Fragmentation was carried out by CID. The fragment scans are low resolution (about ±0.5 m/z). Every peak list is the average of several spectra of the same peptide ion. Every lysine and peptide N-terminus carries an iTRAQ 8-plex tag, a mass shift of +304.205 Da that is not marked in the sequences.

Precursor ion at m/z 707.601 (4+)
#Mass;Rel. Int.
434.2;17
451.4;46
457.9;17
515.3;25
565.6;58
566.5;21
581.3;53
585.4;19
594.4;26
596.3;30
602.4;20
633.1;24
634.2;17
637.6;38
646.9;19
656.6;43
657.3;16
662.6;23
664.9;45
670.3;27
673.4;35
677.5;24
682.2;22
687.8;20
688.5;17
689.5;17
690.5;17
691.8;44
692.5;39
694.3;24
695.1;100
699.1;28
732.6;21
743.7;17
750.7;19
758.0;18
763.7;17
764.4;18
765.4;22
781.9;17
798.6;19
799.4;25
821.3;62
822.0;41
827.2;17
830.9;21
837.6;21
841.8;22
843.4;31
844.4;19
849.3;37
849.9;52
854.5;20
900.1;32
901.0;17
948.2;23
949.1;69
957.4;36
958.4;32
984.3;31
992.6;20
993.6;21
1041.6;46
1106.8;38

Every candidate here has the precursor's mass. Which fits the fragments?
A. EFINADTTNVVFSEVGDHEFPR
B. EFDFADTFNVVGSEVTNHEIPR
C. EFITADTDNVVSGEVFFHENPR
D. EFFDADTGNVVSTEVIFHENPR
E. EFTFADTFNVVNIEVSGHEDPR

Answer: D (EFFDADTGNVVSTEVIFHENPR). Matched b and y ions: 4 for A, 11 for B, 6 for C, 15 for D and 6 for E.

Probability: 0.99
Identified fragments:
mz,ion
515.3,y(4)
799.4,y(6) +FH
664.9,y(11)++
764.4,y(13)++ +VV
821.3,y(14)++ +N
849.9,y(15)++ +G
900.1,y(16)++ +T
957.4,y(17)++ +D
662.6,y(18)+++ +A
434.2,b(1) +E
581.3,b(2) +F
843.4,b(4) +FD
750.7,b(11)++